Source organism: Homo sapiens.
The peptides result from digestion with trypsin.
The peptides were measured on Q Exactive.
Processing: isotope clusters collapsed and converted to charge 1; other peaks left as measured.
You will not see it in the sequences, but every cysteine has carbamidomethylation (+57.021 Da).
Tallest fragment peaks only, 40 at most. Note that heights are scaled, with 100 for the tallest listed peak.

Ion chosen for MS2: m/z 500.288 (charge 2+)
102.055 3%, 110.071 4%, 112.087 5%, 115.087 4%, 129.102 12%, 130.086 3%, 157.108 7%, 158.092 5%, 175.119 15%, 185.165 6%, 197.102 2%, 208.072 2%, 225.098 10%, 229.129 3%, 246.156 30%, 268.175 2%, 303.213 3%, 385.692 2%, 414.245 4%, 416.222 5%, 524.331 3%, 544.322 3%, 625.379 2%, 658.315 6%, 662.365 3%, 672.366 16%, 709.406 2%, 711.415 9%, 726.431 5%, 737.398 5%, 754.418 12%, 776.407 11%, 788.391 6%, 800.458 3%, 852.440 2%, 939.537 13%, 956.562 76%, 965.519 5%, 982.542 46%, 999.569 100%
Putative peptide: RPAKAETAR [75%]
Observed mass: 998.561 Da
Interpreted peaks: 102.055 = E immonium; 112.087 = R-NH3 immonium; 157.108 = y1-H2O; 158.092 = y1-NH3; 175.119 = y1; 229.129 = y2-NH3; 246.156 = y2; 524.331 = b5; 726.431 = a7; 737.398 = b7-NH3; 754.418 = b7; 999.569 = precursor